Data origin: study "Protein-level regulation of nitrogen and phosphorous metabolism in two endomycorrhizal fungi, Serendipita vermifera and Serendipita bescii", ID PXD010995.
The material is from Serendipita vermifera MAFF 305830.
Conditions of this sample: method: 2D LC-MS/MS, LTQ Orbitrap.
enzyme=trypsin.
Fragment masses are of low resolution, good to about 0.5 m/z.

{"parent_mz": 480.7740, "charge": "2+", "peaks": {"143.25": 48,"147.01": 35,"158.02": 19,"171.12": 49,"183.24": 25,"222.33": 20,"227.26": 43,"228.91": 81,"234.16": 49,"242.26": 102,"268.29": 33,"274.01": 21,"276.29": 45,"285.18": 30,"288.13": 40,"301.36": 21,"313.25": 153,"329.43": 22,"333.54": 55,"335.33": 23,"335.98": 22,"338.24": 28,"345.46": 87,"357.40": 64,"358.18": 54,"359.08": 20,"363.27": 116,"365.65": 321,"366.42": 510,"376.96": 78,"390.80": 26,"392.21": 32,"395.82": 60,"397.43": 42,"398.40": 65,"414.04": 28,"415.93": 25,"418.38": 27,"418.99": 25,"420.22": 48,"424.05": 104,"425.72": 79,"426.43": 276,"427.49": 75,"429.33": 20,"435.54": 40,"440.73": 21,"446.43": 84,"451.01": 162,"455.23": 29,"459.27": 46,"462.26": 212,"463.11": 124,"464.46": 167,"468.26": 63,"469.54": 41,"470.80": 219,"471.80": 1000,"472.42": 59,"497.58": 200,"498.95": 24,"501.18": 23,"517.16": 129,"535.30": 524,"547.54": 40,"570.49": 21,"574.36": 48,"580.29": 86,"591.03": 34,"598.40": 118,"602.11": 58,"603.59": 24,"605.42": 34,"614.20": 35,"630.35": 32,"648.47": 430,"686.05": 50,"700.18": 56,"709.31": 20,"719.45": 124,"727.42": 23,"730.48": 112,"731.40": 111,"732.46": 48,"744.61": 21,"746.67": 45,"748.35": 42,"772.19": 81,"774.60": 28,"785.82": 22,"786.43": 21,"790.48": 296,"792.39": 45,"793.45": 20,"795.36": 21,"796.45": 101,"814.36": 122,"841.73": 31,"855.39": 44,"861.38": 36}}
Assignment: GLAAIATESK
Estimated probability: 99%
Modifications: none
Calculated mass: 959.5288 Da
Explained intensity: 41%
Backbone bonds with an ion: 7 of 9
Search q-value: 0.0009
Taxon: Serendipita vermifera
Order not fixed by the main ion series: G1-L2, A6-T7
Peak labels:
- 143.25: a2
- 171.12: b2
- 234.16: y2
- 242.26: b3
- 313.25: b4
- 363.27: y3
- 426.43: b5
- 427.49: b5 13C
- 471.80: p-H2O++
- 535.30: y5
- 598.40: b7
- 648.47: y6
- 719.45: y7
- 727.42: b8
- 790.48: y8
- 796.45: b9-H2O
- 814.36: b9